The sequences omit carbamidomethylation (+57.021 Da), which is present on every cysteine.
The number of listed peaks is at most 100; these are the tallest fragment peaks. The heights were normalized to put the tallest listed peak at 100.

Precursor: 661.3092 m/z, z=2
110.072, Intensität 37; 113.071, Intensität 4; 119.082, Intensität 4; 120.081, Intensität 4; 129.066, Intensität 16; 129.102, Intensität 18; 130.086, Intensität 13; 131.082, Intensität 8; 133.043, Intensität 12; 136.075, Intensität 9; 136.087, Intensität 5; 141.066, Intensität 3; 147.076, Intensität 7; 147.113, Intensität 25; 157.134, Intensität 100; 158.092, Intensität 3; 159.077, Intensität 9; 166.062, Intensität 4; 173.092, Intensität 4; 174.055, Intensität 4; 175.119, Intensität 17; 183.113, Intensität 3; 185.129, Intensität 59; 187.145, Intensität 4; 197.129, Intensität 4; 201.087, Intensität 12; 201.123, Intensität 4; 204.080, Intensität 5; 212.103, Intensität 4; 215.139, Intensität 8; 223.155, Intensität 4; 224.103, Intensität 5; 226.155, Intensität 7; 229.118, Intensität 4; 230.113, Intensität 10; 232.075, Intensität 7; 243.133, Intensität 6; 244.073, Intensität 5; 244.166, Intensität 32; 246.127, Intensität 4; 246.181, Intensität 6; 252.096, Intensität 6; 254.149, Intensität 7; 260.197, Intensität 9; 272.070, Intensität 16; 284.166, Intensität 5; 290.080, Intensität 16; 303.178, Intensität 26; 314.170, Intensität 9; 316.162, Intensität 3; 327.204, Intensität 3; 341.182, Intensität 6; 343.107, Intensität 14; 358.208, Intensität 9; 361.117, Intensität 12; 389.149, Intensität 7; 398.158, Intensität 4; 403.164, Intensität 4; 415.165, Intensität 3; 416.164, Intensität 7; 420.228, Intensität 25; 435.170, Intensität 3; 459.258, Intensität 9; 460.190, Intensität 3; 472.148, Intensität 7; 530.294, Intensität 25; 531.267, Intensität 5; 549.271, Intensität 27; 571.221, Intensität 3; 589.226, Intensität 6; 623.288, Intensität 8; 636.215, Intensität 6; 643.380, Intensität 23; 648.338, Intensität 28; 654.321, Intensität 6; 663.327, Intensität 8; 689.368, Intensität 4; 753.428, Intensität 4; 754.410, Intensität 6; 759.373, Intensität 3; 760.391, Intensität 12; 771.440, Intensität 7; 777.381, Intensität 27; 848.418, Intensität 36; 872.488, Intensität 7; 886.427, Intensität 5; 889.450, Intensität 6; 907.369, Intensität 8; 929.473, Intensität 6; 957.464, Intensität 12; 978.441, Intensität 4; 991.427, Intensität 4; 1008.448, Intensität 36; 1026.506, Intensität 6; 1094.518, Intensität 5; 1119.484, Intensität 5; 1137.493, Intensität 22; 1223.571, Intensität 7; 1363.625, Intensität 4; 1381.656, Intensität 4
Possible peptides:
#1 ALECAEVECIK [99%]
Precursor mass error: -1.2 ppm; Explained intensity: 46%; Bond coverage: 9 of 10; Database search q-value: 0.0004; Observed mass: 1320.604 Da
Matched peaks: y1-H2O (129.102), y1-NH3 (130.086), imm. C(cam) (133.043), y1 (147.113), a2 (157.134), b2 (185.129), y2 (260.197), b3 (314.170), y5-NH3(2+) (316.162), internal ECA-H2O (343.107), internal ECA (361.117), internal VEC (389.149), internal LEC (403.164), y3 (420.228), internal CAEV (460.190), y4 (549.271), y5 (648.338), y6-H2O (759.373), y6 (777.381), y7 (848.418), y8-NH3 (991.427), y8 (1008.448), y9-H2O (1119.484), y9 (1137.493)

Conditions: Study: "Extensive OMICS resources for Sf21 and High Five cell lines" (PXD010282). The study covers Spodoptera frugiperda and Trichoplusia ni. Sample conditions: strain: Sf21; material: cells; extract: tryptic peptides, high pH reversed-phase prefractionated; method: MaxQuant Andromeda peak list, HCD FTMS. The protein sample was treated with trypsin for digestion. Note that fragments of known charge are reported as if singly charged.